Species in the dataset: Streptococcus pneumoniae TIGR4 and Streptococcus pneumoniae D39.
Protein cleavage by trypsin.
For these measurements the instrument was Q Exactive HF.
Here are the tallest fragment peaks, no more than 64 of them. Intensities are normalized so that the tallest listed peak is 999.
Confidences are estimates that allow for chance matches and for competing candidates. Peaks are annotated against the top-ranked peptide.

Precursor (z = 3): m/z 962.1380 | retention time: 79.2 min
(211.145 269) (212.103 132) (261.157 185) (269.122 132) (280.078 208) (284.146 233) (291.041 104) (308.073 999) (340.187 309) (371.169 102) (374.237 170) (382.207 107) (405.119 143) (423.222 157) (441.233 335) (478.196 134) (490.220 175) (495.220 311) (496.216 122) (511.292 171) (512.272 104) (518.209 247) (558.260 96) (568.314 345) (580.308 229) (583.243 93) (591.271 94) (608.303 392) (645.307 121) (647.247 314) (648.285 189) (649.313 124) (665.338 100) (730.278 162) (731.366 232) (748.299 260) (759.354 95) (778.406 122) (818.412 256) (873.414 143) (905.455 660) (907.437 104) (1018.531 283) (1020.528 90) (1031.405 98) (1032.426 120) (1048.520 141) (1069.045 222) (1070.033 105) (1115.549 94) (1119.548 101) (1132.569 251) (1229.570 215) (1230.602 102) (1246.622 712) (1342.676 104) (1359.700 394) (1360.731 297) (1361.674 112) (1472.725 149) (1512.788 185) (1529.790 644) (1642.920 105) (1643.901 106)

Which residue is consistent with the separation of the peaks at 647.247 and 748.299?
The residue matching the gap of 101.052 is threonine (T), residue mass 101.048.

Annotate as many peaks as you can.
211.15: internal-PI, 212.10: internal-PN, 261.16: y2, 269.12: internal-GPN, 280.08: a2, 308.07: b2, 340.19: internal-PIE, 374.24: y3, 382.21: internal-GPNI, 405.12: b3, 441.23: internal-PIET, 495.22: internal-PEGPN, 511.29: y4, 518.21: b4, 568.31: y5, 608.30: internal-PEGPNI, 647.25: b5, 730.28: b6-H2O, 748.30: b6, 818.41: y7, 905.46: y8, 1018.53: y9, 1020.53: y19++, 1031.41: b9, 1069.05: y20++, 1115.55: y10-NH3, 1132.57: y10, 1229.57: y11-NH3, 1246.62: y11, 1342.68: y12-NH3, 1359.70: y12, 1512.79: y14-NH3, 1529.79: y14, 1642.92: y15

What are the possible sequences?
M(ox)C(cam)PIETPEGPNIGLINNLSSYGHLNK
Estimated confidence: 99%

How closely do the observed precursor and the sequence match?
Theoretical m/z = 962.1371, thus error = +0.9 ppm.